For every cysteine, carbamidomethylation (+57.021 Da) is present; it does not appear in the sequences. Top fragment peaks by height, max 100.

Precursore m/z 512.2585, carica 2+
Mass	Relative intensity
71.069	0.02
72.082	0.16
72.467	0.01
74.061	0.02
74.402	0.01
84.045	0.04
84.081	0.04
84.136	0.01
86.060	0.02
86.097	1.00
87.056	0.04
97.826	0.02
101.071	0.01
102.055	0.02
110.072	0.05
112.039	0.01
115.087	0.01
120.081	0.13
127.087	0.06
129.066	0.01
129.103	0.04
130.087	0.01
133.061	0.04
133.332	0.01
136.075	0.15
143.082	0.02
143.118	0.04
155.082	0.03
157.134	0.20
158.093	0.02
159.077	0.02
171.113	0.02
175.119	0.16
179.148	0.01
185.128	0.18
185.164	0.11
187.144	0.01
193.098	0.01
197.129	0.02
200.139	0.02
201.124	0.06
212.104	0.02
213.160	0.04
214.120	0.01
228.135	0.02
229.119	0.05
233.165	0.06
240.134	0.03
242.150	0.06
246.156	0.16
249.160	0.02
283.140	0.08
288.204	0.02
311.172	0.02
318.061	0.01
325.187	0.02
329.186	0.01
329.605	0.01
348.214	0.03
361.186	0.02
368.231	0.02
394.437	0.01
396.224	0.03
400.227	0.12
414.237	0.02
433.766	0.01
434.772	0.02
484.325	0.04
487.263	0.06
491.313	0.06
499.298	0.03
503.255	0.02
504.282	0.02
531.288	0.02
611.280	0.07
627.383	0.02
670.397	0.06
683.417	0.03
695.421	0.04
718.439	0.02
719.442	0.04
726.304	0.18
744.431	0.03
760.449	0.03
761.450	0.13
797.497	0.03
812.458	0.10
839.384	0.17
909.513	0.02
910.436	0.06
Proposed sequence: LALDSYDAR (secure)
Modifications: none
Molecular formula: C44H70N12O16
Error: -0.8 ppm
Matched intensity: 49%
Bond coverage: 7 of 8
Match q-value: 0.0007
Precursor neutral mass: 1022.502 Da
What each peak is: 86.097 = immonium L/I | 157.134 = a2 | 185.128 = b2 | 726.304 = y6 | 839.384 = y7 | 246.156 = y2 | 175.119 = y1 | 136.075 = immonium Y | 611.280 = y5 | 910.436 = y8 | 201.124 = internal LD-CO | 229.119 = internal LD | 158.093 = y1-NH3 | 361.186 = y3 | 503.255 = precursor-H2O²⁺

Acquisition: Species: Pseudomonas aeruginosa BWHPSA046. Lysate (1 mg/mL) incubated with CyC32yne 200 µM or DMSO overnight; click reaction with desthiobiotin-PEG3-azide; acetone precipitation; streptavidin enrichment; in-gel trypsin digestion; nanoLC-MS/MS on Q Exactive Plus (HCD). Conditions of this sample: strain: PAO1; material: total cell lysate; extract: streptavidin enrichment of desthiobiotin-clicked proteins. The proteins had been digested by trypsin. Spectrometer: Q Exactive Plus. Fragments with a clear isotope pattern were recalculated as singly charged ions.